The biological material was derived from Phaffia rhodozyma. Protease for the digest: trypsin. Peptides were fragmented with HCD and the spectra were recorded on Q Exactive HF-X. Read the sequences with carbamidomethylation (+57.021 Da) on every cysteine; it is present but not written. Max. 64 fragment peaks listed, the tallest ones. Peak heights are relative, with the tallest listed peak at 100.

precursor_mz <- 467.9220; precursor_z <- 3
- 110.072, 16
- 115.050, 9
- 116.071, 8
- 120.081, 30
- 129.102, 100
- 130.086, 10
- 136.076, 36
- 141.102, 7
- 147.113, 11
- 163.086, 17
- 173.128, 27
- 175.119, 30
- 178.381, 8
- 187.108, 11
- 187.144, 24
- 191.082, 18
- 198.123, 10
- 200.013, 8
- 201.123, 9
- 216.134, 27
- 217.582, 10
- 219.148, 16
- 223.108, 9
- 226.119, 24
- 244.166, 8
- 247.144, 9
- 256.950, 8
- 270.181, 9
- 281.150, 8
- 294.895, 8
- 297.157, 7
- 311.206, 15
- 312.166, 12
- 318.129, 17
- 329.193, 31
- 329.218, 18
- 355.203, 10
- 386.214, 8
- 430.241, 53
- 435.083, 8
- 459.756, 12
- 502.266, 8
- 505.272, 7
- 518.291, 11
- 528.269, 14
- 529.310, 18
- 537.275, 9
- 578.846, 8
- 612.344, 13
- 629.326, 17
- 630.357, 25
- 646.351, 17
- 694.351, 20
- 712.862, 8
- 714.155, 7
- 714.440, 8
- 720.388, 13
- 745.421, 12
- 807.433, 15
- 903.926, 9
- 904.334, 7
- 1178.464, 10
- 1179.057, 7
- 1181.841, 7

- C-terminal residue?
  Arginine (R).

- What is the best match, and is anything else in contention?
  SKLPQAM[Oxidation]TVTPGR
Estimated confidence: very high

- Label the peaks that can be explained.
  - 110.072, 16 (none)
- 115.050, 9 (none)
- 116.071, 8 (none)
- 120.081, 30 (none)
- 129.102, 100 (none)
- 130.086, 10 (none)
- 136.076, 36 (none)
- 141.102, 7 (none)
- 147.113, 11 (none)
- 163.086, 17 (none)
- 173.128, 27 (none)
- 175.119, 30 (y1+)
- 178.381, 8 (none)
- 187.108, 11 (none)
- 187.144, 24 (none)
- 191.082, 18 (none)
- 198.123, 10 (b2-H2O+)
- 200.013, 8 (none)
- 201.123, 9 (none)
- 216.134, 27 (b2+)
- 217.582, 10 (none)
- 219.148, 16 (none)
- 223.108, 9 (none)
- 226.119, 24 (none)
- 244.166, 8 (none)
- 247.144, 9 (none)
- 256.950, 8 (none)
- 270.181, 9 (none)
- 281.150, 8 (none)
- 294.895, 8 (none)
- 297.157, 7 (internal PQA)
- 311.206, 15 (b3-H2O+)
- 312.166, 12 (y3-NH3+)
- 318.129, 17 (none)
- 329.193, 31 (y3+)
- 329.218, 18 (b3+)
- 355.203, 10 (none)
- 386.214, 8 (none)
- 430.241, 53 (y4+)
- 435.083, 8 (none)
- 459.756, 12 (none)
- 502.266, 8 (none)
- 505.272, 7 (y10-CH4SO++)
- 518.291, 11 (none)
- 528.269, 14 (y10-H2O++)
- 529.310, 18 (y5+)
- 537.275, 9 (y10++)
- 578.846, 8 (none)
- 612.344, 13 (y6-H2O+)
- 629.326, 17 (none)
- 630.357, 25 (y6+)
- 646.351, 17 (none)
- 694.351, 20 (none)
- 712.862, 8 (none)
- 714.155, 7 (none)
- 714.440, 8 (none)
- 720.388, 13 (none)
- 745.421, 12 (none)
- 807.433, 15 (none)
- 903.926, 9 (none)
- 904.334, 7 (none)
- 1178.464, 10 (none)
- 1179.057, 7 (none)
- 1181.841, 7 (none)

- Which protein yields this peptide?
  ATP phosphoribosyltransferase (A0A0F7SEB5), residues 265 to 277.

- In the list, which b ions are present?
  b2 and b3.

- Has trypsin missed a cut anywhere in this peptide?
  Cleavage did not occur after K2; the total is 1.

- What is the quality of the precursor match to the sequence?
  Computed m/z 467.9221, giving -0.3 ppm error.